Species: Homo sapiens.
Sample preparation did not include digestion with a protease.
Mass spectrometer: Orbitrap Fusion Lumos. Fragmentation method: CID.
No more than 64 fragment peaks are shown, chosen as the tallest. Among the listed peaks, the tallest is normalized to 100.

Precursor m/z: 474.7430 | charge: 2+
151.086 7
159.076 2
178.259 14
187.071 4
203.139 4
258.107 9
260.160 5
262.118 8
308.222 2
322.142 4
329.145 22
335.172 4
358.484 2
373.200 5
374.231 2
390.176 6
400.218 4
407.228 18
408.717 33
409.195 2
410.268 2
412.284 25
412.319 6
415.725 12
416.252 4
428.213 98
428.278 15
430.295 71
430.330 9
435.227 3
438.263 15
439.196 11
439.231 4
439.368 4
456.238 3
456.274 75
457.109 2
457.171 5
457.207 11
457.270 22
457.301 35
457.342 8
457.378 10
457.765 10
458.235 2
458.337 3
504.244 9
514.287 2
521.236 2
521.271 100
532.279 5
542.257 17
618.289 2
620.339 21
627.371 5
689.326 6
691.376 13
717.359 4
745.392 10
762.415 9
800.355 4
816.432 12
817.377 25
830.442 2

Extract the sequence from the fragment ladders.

With m/z 474.7430 and charge 2+, the precursor has a neutral mass of 947.471 Da.

y ladder, read from the C-terminal end, beginning with water plus a proton (19.018):
y2 260.160: +241.142 = maybe L/I + Q; order not shown
y3 407.228: +147.068 = F
y4 521.271: +114.043 = N
y5 620.339: +99.068 = V
y6 691.376: +71.037 = A
y7 762.415: +71.039 = A
The gap from the last y ion to the whole peptide (MH+) is 186.06, which corresponds to maybe W, or A + D, or E + G; order not shown

b series, read from the N-terminus, beginning at a proton (1.007):
b? 187.071: +186.064 = maybe W, or A + D, or E + G; order not shown
b? 258.107: +71.036 = A
b? 329.145: +71.038 = A
b? 428.213: +99.068 = V
b? 542.257: +114.044 = N
b? 689.326: +147.069 = F
b? 817.377: +128.051 = Q
Delta mass, final b ion to full peptide (MH+ minus water): 113.09 = L/I

Partial sequence: {186.064}AAVNFQL. I and L are not distinguished.

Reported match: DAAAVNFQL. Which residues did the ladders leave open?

186.064: DA, 186.064 by calculation
Peptide mass: 947.471 Da (calculated).

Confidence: high, 99%
Fragment matches: a_2 159.076; b_2 187.071; b_3 258.107; y_2 260.160; NF internal 262.118; b_4 329.145; NFQ internal 390.176; a_5 400.218; y_3 407.228; b_5 428.213; y_4-NH3 504.244; y_4 521.271; b_6 542.257; y_5 620.339; b_7 689.326; y_6 691.376; y_7-NH3 745.392; y_7 762.415; b_8-NH3 800.355; y_8-NH3 816.432; b_8 817.377
Another precursor seems to contribute: LATDILM(ox)GV, charge 2, m/z 474.76; its peaks: y_3 322.142; y_4 435.227; b_5 514.287; b_6 627.371